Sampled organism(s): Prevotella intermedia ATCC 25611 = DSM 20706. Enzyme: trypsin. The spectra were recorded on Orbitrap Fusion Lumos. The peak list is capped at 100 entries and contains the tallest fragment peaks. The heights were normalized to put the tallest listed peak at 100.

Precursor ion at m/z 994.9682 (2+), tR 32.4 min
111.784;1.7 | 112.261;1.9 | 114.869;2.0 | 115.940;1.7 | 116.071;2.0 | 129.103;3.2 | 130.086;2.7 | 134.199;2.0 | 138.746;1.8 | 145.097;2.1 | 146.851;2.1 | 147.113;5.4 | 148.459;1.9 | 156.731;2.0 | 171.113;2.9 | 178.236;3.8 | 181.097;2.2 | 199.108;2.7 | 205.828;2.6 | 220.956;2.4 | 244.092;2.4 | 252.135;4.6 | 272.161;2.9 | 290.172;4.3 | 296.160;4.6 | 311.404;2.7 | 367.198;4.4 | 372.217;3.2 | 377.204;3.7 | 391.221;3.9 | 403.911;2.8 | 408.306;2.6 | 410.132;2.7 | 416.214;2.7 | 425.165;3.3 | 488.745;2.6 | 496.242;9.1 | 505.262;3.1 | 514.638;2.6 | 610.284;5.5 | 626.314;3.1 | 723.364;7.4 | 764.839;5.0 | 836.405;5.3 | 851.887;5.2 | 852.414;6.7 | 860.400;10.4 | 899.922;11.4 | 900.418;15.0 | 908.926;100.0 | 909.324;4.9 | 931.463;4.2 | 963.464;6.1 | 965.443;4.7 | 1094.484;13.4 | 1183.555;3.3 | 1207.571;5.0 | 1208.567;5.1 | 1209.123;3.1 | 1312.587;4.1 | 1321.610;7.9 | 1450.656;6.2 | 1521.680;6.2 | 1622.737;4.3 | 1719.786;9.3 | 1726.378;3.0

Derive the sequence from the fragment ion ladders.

A precursor at m/z 994.9682 with charge 2+ means a neutral mass of 1987.922 Da.

y ladder as read from the C-terminus, with water plus a proton (19.018) as the base:
y1 147.113: +128.095 = K
y2 290.172: +143.059 = E(+14.02)
y3 391.221: +101.049 = T
y4 505.262: +114.041 = N
y? 836.405: +331.143 = an unresolved gap
y? 965.443: +129.038 = E
y? 1094.484: +129.041 = E
y? 1207.571: +113.087 = L/I
y? 1321.610: +114.039 = N
y? 1450.656: +129.046 = E
y? 1521.680: +71.024 = A
y? 1622.737: +101.057 = T
y? 1719.786: +97.049 = P
Last y -> MH+ (whole peptide): 269.14 = an unresolved gap

The steps fix [gap 269.14]PTAENLEE[gap 331.143]NTE[+14.0157]K, where a mass stands for residues that they leave open. Each L may be isoleucine.

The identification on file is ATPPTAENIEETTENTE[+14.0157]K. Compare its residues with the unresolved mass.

Gap 269.14 -> ATP (269.138)
Gap 331.143 -> TTE (331.138)
Whole peptide: calculated 1987.922 Da, measured 1987.922.

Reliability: 90%
Fragment matches:
m/z 908.926: y16^2+
m/z 900.418: y16-NH3^2+
m/z 1094.484: y9
m/z 899.922: y16-H2O^2+
m/z 860.400: y15^2+
m/z 1719.786: y15
m/z 496.242: PPTAE internal
m/z 1321.610: y11
m/z 1450.656: y12
m/z 1521.680: y13
m/z 610.284: PPTAEN internal
m/z 147.113: y1
m/z 836.405: y7
m/z 851.887: y15-NH3^2+
m/z 1208.567: y10 iso1
m/z 1207.571: y10
m/z 965.443: y8
m/z 252.135: b3-H2O
m/z 296.160: TPP internal
m/z 367.198: b4
m/z 290.172: y2
m/z 1622.737: y14
m/z 391.221: y3
m/z 129.103: y1-H2O
m/z 505.262: y4
m/z 626.314: PTAENI internal
m/z 272.161: y2-H2O
m/z 171.113: TP-CO internal
m/z 130.086: y1-NH3
m/z 199.108: TP internal
m/z 244.092: EN internal
m/z 181.097: TP-H2O internal
m/z 145.097: a2